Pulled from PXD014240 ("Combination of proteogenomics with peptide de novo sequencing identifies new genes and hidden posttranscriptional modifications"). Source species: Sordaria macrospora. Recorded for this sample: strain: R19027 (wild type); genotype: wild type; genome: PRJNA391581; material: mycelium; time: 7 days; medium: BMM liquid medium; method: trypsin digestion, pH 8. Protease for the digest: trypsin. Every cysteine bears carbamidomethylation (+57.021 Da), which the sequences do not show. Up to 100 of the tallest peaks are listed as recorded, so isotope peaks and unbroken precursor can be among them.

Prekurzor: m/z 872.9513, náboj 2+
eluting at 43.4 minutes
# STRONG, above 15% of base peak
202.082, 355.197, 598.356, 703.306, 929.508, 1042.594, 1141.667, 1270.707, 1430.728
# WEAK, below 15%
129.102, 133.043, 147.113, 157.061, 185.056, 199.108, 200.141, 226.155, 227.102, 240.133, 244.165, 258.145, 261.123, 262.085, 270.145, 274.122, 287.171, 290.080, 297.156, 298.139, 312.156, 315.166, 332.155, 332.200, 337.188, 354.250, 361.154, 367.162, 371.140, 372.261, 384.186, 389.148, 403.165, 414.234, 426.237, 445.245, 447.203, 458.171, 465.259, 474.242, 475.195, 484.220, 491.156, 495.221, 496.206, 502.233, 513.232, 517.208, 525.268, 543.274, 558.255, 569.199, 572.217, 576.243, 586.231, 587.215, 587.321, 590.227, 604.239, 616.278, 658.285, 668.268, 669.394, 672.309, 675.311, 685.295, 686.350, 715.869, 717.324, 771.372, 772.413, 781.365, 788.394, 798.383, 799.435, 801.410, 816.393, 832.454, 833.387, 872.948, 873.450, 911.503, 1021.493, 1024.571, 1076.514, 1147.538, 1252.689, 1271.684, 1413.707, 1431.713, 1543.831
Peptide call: SNICEVLPYAPEKPK
Certainty: 99%
Other possibilities: n/a
Mods: only the fixed ones
Molecular formula: C78H125N19O24S
Calculated mass: 1743.8866 Da
Error: +0.9 ppm
Protein match: Chromatin remodeling complex subunit (SMACR_09332, A0A8S8ZGI1)
Protein positions: 273-287
Protein's organism: Sordaria macrospora
Neutral mass: 1743.888 Da
Residues the ladder does not order: S1-N2, P11-E12
Ion assignments: 929.508 is y8, 1042.594 is y9, 598.356 is y5, 202.082 is b2, 355.197 is int. PEK, 1141.667 is y10, 1430.728 is y12, 703.306 is b6, 1270.707 is y11, 389.148 is int. CEV, 315.166 is b3, 604.239 is b5, 669.394 is y6, 686.350 is int. PYAPEK, 244.165 is y2, 290.080 is int. CE, 872.948 is parent²⁺, 502.233 is int. ICEV, 816.393 is b7, 227.102 is int. PE, 129.102 is y1-H2O, 426.237 is int. APEK, 675.311 is a6, 685.295 is b6-H2O, 372.261 is y3, 403.165 is int. ICE, 587.215 is b5-NH3, 832.454 is y7, 475.195 is b4, 715.869 is y12²⁺, 558.255 is int. PYAPE, 586.231 is b5-H2O, 298.139 is b3-NH3, 274.122 is int. IC, 226.155 is y2-H2O, 1024.571 is y9-H2O, 798.383 is b7-H2O, 287.171 is a3, 458.171 is b4-NH3, 133.043 is immonium C(cam), 911.503 is y8-H2O, 772.413 is y13²⁺, 1543.831 is y13, 576.243 is a5, 1147.538 is b10, 1252.689 is y11-H2O, 240.133 is int. EK-H2O, 447.203 is a4, 1413.707 is y12-NH3, 185.056 is b2-NH3, 445.245 is int. LPYA, 297.156 is b3-H2O, 258.145 is int. EK, 371.140 is int. CEV-H2O, 465.259 is y8²⁺, 873.450 is parent²⁺ M+1, 261.123 is int. PY, 337.188 is int. PEK-H2O, 517.208 is int. NICE, 788.394 is a7, 262.085 is int. CE-CO, 147.113 is y1, 199.108 is int. PE-CO, 1076.514 is b9, 354.250 is y3-H2O